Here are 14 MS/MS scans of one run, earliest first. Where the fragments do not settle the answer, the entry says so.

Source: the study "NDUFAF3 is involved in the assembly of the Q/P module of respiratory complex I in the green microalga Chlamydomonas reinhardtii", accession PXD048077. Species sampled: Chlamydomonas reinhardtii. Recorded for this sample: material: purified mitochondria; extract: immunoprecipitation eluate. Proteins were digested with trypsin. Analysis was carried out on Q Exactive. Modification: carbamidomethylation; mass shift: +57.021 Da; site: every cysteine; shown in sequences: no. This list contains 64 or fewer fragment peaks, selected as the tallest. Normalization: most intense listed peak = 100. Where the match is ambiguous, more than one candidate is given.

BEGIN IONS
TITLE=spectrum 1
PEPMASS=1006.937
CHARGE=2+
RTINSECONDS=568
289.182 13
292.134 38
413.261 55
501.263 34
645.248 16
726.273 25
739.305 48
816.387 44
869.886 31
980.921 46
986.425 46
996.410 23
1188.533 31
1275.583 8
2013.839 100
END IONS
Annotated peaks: 289.182 (y3) | 501.263 (y5) | 1188.533 (y14) | 1275.583 (y15)
Matches:
  STSSSSSGGSASASGGADAPDAAK - 60%
Observed mass: 2011.859 Da

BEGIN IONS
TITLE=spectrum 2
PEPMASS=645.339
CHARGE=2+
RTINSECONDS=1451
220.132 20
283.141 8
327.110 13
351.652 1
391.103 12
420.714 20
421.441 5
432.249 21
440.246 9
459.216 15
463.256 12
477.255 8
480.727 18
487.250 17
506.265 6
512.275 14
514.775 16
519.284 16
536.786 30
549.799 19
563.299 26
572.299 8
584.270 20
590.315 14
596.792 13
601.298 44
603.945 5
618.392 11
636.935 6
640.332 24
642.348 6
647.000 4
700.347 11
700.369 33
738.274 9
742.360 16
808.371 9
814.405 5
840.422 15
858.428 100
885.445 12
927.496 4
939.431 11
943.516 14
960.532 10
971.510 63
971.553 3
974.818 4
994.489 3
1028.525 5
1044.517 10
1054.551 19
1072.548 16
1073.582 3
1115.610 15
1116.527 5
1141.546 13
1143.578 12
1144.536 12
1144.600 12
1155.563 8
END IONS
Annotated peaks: 432.249 (y4) | 590.315 (y6) | 601.298 (b5) | 700.369 (b6) | 858.428 (b8) | 971.510 (b9) | 1072.548 (b10) | 536.786 (b10^2+) | 1143.578 (b11) | 572.299 (b11^2+) | 584.270 (b5-NH3) | 840.422 (b8-H2O) | 420.714 (b8-H2O^2+) | 477.255 (b9-H2O^2+) | 1054.551 (b10-H2O) | 563.299 (b11-H2O^2+) | 943.516 (a9) | 1115.610 (a11)
Matches:
  ERTVDVGTITAQ - 98%
Molecular formula: C53H92N16O21 | Cleavages seen: 6 of 11 | Protein match: NADH dehydrogenase subunit 7 (CHLRE_09g405850v5, Q6V9A8) | Taxon: Chlamydomonas reinhardtii | Observed mass: 1288.663 Da | Specificity: one end was not made by the enzyme | Order not fixed by the main ion series: E1-D5, G7-T8

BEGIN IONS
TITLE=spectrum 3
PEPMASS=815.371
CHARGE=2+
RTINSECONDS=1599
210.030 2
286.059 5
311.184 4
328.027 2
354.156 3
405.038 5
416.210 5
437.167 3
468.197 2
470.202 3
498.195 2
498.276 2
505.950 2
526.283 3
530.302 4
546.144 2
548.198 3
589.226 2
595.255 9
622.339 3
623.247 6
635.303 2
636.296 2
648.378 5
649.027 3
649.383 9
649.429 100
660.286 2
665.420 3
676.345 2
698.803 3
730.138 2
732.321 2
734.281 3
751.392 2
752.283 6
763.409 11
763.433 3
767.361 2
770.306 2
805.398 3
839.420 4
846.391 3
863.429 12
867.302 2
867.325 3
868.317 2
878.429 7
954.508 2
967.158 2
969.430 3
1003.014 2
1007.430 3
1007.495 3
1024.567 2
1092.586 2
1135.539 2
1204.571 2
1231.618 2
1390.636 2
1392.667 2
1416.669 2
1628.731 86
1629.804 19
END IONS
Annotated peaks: 648.378 (y5) | 763.409 (y6) | 878.429 (y7) | 1007.495 (y8) | 437.167 (b4) | 623.247 (b5) | 752.283 (b6) | 867.325 (b7) | 734.281 (b6-H2O) | 595.255 (a5)
Matches:
  YASDWEN[Deamidated]DPTFKR - 30%
Observed mass: 1628.727 Da

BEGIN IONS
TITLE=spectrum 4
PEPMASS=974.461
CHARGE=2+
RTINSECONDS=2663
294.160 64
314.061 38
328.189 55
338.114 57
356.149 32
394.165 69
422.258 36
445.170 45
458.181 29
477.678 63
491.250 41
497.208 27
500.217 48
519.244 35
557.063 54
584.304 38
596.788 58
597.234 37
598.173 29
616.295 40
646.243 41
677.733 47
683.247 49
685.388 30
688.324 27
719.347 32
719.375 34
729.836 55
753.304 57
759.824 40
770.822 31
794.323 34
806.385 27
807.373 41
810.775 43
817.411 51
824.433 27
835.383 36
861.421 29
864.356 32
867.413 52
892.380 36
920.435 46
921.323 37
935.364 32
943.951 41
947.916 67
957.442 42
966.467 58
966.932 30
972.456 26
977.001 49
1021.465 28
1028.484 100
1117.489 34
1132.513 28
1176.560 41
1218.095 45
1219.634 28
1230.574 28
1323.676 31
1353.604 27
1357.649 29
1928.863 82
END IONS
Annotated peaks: 719.347 (y7) | 1028.484 (y10) | 867.413 (y16^2+) | 328.189 (b3) | 491.250 (b4) | 806.385 (b7) | 920.435 (b8) | 1132.513 (b10)
Matches:
  DVLYN[Deamidated]LSNPDPDAEASVK - 55%
  DVLYNLSN[Deamidated]PDPDAEASVK - 15%
Observed mass: 1946.907 Da

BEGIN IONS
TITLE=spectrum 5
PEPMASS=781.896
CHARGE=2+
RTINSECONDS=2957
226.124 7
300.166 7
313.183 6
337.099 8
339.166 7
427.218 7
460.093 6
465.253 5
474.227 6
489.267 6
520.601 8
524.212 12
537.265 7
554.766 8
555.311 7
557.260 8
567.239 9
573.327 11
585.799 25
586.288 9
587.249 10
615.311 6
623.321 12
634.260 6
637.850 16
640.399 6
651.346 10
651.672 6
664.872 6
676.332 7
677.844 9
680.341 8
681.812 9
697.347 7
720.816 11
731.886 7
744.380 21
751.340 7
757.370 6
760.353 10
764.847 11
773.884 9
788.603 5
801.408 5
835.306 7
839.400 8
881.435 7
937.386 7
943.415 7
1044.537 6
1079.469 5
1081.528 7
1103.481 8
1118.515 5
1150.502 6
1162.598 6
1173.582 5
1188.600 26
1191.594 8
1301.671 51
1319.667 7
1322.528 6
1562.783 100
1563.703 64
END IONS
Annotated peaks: 801.408 (y7) | 465.253 (y8^2+) | 1044.537 (y9) | 1191.594 (y10) | 1319.667 (y11) | 1188.600 (b10) | 1301.671 (b11) | 651.346 (b11^2+) | 744.380 (b12^2+) | 1173.582 (y10-H2O) | 585.799 (b10-H2O^2+) | 586.288 (b10-NH3^2+) | 1562.783 (precursor) | 427.218 (int. PTVE)
Matches:
  N[Deamidated]KQFDKPTVEIWG - 95%
Molecular formula: C72H107N17O22 | Cleavages seen: 8 of 12 | Protein match: Mitochondrial NADH:ubiquinone oxidoreductase 19 kDa subunit (CHLRE_02g100200v5, Q6QAY1) | Taxon: Chlamydomonas reinhardtii | Observed mass: 1561.777 Da | Order not fixed by the main ion series: N1-K2, P7-E10

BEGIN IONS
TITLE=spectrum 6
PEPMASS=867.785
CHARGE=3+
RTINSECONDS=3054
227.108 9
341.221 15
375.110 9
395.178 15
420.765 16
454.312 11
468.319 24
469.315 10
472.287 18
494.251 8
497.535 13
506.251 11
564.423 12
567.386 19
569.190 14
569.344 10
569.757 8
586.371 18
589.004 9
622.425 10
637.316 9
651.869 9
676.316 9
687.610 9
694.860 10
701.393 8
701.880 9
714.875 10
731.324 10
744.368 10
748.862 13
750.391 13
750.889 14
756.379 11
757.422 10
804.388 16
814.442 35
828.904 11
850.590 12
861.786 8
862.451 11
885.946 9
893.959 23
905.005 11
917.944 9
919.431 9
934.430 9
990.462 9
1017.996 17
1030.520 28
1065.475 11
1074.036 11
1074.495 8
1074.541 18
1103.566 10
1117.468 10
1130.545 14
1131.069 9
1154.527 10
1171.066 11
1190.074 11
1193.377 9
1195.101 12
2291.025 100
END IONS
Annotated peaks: 472.287 (y4) | 757.422 (y7) | 814.442 (y8) | 1030.520 (y10) | 756.379 (y15^2+) | 917.944 (y18^2+) | 1017.996 (y20^2+) | 1131.069 (y22^2+) | 341.221 (b4) | 567.386 (b6) | 750.889 (b15^2+) | 885.946 (b18-NH3^2+) | 861.786 (precursor-H2O^3+)
Matches:
  VVAALLEAGHQ[Deamidated]PNQAADTGGDIPLSR - 60%
  VVAALLEAGHQPN[Deamidated]QAADTGGDIPLSR - 15%
  VVAALLEAGHQPNQ[Deamidated]AADTGGDIPLSR - 5%
Observed mass: 2600.333 Da

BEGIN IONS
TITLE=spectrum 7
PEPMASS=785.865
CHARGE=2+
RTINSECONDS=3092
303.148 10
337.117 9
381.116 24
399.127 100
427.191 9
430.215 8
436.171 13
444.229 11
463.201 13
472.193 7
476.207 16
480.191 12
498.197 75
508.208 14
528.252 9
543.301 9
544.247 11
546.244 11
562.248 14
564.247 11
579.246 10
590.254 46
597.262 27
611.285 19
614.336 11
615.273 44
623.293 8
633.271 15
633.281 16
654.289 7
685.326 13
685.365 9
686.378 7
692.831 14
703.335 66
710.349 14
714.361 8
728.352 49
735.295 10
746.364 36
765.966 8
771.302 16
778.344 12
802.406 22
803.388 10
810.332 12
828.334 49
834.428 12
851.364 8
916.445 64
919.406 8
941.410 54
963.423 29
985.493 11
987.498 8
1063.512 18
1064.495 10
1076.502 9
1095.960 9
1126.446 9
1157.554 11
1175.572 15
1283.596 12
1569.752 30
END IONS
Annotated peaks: 476.207 (y4) | 590.254 (y5) | 703.335 (y6) | 802.406 (y7) | 916.445 (y8) | 1063.512 (y9) | 1283.596 (y11) | 692.831 (y12^2+) | 728.352 (y13^2+) | 508.208 (b5) | 685.326 (y6-H2O) | 851.364 (b8-NH3)
Matches:
  N[Deamidated]ATGYFNVLNDEGR - 80%
  NATGYFNVLNDEGR with an M+1 precursor - 15%
Protein match: NADH dehydrogenase [ubiquinone] 1 alpha subcomplex assembly factor 3 (CHLRE_12g496800v5, A0A2K3D3H9) | Taxon: Chlamydomonas reinhardtii | Observed mass: 1569.715 Da

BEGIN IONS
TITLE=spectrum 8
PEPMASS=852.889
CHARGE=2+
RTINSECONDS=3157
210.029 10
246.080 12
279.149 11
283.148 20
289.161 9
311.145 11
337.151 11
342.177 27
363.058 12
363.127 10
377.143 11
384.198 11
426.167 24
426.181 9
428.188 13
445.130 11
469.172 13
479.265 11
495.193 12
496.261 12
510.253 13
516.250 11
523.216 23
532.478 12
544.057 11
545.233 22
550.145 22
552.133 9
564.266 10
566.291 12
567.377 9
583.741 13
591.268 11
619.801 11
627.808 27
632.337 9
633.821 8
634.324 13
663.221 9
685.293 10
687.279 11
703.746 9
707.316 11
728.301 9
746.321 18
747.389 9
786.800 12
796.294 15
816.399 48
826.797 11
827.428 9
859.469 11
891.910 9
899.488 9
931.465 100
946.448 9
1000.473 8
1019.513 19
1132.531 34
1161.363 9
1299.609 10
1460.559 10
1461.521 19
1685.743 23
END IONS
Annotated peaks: 289.161 (y2) | 632.337 (y5) | 931.465 (y7) | 1132.531 (y9) | 426.167 (b3) | 687.279 (b5) | 816.399 (y6-H2O) | 283.148 (a2)
Matches:
  YFDFNSPW[Oxidation]ETLNR - 50%
  YFDFNSP[Oxidation]WETLNR - 25%
Observed mass: 1703.763 Da

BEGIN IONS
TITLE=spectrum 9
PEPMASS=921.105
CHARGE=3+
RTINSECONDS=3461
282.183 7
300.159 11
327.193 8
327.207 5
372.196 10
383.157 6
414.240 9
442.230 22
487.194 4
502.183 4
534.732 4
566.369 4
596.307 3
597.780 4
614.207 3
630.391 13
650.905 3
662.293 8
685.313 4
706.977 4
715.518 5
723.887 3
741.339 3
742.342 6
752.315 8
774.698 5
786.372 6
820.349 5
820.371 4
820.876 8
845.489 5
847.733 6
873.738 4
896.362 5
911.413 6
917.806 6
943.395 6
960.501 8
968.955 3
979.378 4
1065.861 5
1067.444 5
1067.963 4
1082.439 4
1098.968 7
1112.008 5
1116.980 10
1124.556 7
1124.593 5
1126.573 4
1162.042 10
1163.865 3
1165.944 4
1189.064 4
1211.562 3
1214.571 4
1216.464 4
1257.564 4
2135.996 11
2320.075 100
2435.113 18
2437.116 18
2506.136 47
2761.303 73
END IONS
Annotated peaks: 630.391 (y6) | 845.489 (y8) | 960.501 (y9) | 2135.996 (y18) | 1112.008 (y19^2+) | 2320.075 (y20) | 2435.113 (y21) | 2506.136 (y22) | 873.738 (y23^3+) | 327.207 (b4) | 442.230 (b5) | 741.339 (b8) | 662.293 (b13^2+) | 1116.980 (b20^2+) | 414.240 (y8-H2O^2+) | 2761.303 (precursor)
Matches:
  AALADPSN[Deamidated]SVHQMWEYDSQTALVAR - 75%
  AALADPSNSVHQ[Deamidated]MWEYDSQTALVAR - 5%
Observed mass: 2760.293 Da

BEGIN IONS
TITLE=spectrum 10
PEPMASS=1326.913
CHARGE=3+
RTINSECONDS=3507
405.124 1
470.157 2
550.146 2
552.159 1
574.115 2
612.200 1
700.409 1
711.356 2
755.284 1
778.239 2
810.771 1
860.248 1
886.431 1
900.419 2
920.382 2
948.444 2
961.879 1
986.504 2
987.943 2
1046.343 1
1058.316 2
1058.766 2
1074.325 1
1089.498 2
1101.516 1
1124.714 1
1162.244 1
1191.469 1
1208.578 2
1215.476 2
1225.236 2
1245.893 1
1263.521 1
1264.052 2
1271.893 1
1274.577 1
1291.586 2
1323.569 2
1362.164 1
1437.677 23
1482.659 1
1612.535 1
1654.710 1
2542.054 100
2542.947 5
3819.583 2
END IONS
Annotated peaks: no assignments
Matches: not identified
Observed mass: 3977.717 Da

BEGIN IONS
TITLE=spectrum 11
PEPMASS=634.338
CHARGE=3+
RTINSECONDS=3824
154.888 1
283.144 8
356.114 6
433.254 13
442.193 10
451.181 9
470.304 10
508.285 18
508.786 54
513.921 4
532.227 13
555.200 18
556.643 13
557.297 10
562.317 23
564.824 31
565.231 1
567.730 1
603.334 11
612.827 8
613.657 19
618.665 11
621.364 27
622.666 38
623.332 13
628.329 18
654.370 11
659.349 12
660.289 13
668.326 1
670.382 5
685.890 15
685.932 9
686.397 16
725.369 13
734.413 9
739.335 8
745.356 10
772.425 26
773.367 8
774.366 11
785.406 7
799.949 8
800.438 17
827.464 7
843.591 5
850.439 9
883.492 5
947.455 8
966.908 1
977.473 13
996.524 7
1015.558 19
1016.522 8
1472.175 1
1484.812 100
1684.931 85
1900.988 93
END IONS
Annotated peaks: 659.349 (y7) | 1015.558 (y10) | 508.285 (y10^2+) | 564.824 (y11^2+) | 621.364 (y12^2+) | 1484.812 (y14) | 1684.931 (y16) | 562.317 (y16^3+) | 532.227 (b5) | 660.289 (b6) | 773.367 (b7) | 612.827 (b11-H2O^2+)
Matches:
  DTSLDQLLN[Deamidated]KLGGAIEGR - 90%
Molecular formula: C80H137N23O30 | Cleavages seen: 7 of 17 | Protein match: Uncharacterized protein (CHLRE_02g077200v5, A0A2K3E093) | Taxon: Chlamydomonas reinhardtii | Observed mass: 1899.992 Da | Order not fixed by the main ion series: D1-T2, S3-L4, N9-L11, G12-R18

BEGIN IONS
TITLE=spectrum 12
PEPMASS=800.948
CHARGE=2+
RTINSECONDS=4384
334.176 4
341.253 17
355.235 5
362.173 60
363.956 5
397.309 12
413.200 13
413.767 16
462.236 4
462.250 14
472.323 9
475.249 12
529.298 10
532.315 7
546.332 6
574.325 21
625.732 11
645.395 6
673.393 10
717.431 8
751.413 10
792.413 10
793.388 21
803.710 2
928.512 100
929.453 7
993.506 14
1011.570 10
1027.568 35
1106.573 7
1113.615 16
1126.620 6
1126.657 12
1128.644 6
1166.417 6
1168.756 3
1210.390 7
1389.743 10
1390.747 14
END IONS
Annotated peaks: 928.512 (y8) | 1027.568 (y9) | 1126.657 (y10) | 751.413 (y13^2+) | 475.249 (b4) | 574.325 (b5) | 673.393 (b6) | 546.332 (a5) | 645.395 (a6) | 362.173 (int. N[Deamidated]FV)
Matches:
  VLN[Deamidated]FVVPDSLLVER - 65%
Observed mass: 1599.881 Da

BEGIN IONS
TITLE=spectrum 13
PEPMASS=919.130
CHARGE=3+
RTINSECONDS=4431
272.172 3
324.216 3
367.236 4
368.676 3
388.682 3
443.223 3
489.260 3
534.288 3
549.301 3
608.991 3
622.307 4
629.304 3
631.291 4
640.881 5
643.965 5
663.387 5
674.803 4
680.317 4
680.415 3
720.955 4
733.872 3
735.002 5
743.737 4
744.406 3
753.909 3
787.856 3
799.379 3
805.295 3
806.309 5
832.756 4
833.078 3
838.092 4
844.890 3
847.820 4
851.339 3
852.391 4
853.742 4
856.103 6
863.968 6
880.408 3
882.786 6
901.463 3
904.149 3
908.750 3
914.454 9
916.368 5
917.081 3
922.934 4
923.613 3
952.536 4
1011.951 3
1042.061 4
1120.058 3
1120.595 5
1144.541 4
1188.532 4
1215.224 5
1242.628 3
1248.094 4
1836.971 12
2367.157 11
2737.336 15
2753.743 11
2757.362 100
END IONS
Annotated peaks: 952.536 (y8) | 534.288 (y9^2+) | 2367.157 (y21) | 631.291 (b5) | 787.856 (b14^2+) | 1248.094 (b22^2+)
Matches:
  VCKENESDAAIEEVLDAHLEELIK with an M+1 precursor - 70%
Observed mass: 2754.368 Da (M+1 peak)

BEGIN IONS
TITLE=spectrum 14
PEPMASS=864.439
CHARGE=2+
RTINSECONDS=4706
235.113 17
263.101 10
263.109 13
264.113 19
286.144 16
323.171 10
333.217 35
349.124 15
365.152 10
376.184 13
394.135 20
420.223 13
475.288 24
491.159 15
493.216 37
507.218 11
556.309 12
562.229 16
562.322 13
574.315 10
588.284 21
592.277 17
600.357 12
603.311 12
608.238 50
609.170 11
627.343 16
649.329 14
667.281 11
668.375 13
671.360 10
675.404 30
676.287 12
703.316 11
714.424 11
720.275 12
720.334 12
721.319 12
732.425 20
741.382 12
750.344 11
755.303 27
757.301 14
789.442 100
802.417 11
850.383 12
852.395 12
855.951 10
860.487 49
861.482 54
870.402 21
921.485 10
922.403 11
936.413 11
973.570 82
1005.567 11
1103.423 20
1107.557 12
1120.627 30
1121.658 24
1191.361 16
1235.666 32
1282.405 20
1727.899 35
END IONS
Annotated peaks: 333.217 (y3) | 475.288 (y5) | 562.322 (y6) | 675.404 (y7) | 732.425 (y8) | 789.442 (y9) | 860.487 (y10) | 973.570 (y11) | 1120.627 (y12) | 1235.666 (y13) | 263.101 (b2) | 493.216 (b4) | 608.238 (b5) | 755.303 (b6) | 714.424 (y8-H2O) | 850.383 (b7-H2O) | 922.403 (b8-NH3) | 376.184 (int. DFL)
Matches:
  N[Deamidated]FMVDFLAGGLSAAVSK - 95%
Molecular formula: C78H122N18O24S | Cleavages seen: 11 of 16 | Protein match: ADP,ATP carrier protein (ABT, P27080) | Taxon: Chlamydomonas reinhardtii | Observed mass: 1726.863 Da | Order not fixed by the main ion series: N1-F2, M3-V4, V15-K17